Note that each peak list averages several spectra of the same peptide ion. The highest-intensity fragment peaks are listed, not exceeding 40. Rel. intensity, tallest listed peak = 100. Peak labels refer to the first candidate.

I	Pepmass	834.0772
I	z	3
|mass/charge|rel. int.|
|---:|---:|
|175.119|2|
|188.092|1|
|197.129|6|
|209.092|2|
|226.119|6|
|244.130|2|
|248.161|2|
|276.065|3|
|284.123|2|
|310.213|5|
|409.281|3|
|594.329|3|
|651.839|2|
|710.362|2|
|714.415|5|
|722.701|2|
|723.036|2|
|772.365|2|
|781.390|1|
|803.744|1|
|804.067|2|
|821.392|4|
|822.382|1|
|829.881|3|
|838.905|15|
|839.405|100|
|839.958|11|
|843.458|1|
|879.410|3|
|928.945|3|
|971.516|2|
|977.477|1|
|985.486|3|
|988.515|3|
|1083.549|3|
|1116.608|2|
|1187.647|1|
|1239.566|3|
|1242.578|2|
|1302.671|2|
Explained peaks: 248.161: y2 | 714.415: y7 | 843.458: y8 | 971.516: y9 | 244.130: b2 | 1242.578: y11-NH3 | 226.119: b2-H2O
Candidate: DKPVIVVDGSGM[Carbamyl]QC[Carbamidomethyl]QEPANALTK [60%]

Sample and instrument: Species: Escherichia coli. Ion dissociation was performed by HCD.